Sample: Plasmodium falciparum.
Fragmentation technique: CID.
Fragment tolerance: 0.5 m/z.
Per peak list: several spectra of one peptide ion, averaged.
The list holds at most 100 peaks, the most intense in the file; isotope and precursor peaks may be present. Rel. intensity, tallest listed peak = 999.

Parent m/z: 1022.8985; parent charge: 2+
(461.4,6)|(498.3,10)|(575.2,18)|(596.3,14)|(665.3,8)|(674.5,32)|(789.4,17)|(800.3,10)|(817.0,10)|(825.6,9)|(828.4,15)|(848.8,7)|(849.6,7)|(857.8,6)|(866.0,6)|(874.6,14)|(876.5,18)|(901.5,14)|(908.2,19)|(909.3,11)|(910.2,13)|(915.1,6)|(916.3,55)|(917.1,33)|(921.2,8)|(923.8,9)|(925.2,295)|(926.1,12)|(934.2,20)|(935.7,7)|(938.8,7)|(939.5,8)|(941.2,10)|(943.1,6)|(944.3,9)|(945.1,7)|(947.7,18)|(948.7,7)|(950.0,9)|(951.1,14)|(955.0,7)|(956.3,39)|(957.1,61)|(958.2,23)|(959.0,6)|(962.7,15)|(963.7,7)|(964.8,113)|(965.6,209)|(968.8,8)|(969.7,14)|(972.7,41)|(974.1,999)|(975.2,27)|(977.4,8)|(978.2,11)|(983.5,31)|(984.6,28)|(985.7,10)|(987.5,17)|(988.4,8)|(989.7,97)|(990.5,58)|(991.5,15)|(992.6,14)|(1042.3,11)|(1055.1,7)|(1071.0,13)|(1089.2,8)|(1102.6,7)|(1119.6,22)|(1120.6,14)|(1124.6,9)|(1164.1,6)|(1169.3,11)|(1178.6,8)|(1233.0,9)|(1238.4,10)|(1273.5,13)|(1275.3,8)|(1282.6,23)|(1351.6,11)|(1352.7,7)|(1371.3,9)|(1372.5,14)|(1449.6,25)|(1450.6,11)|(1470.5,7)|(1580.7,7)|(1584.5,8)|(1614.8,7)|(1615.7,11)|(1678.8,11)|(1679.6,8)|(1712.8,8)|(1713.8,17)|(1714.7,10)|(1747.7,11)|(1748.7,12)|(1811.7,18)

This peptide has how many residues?
18 amino acid residues.

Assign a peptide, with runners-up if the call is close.
KAS[Phospho]NDS[Phospho]YENSDVNGAVSK
Estimated confidence: 95%
Next best: nothing close

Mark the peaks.
b5-H3PO4 (498.3), b6-H3PO4 (665.3), y7 (674.5), b7-H3PO4 (828.4), p-H3PO4++ (974.1), y11 (1119.6), y11 isotope (1120.6), b11-H3PO4 (1273.5), y12 (1282.6), y13-H3PO4 (1351.6), y13-H3PO4 isotope (1352.7), b12-H3PO4 (1372.5), y13 (1449.6), y13 isotope (1450.6), y15-H3PO4 (1580.7), b16-H3PO4 (1713.8), b16-H3PO4 isotope (1714.7)